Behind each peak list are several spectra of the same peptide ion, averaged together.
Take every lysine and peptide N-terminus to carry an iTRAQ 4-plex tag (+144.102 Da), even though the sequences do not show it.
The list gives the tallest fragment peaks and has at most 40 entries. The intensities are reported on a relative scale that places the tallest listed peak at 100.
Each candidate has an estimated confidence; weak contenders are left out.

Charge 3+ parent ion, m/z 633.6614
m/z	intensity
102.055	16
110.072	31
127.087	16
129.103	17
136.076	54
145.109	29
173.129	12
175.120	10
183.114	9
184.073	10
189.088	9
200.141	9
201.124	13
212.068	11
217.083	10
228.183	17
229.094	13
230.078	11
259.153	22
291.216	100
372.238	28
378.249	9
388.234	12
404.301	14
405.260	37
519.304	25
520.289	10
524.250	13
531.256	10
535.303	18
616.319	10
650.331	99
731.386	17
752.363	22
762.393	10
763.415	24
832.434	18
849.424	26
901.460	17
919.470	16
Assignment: NIYDLSSISENNNK [99%]
PTMs: only the fixed ones | Molecular formula: C75[13C]6H131N21[15N]2O29 | Calculated mass: 1897.9625 Da | Matched intensity: 72% | Bonds covered: 10 of 13
Annotated peaks:
Imm-E: 102.06
Imm-Y: 136.08
whole tag: 145.11
LS-CO internal: 173.13
LS-H2O internal: 183.11
SE-CO internal: 189.09
LS internal: 201.12
SE internal: 217.08
NN internal: 229.09
b1+: 259.15
y1+: 291.22
b2+: 372.24
y2-NH3+: 388.23
y2+: 405.26
y3+: 519.30
b3+: 535.30
y4-NH3+: 616.32
b4+: 650.33
y5+: 762.39
b5+: 763.42
b6-H2O+: 832.43
y6+: 849.42
b7-H2O+: 919.47

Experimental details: Organism: Plasmodium falciparum. Acquired with HCD fragmentation.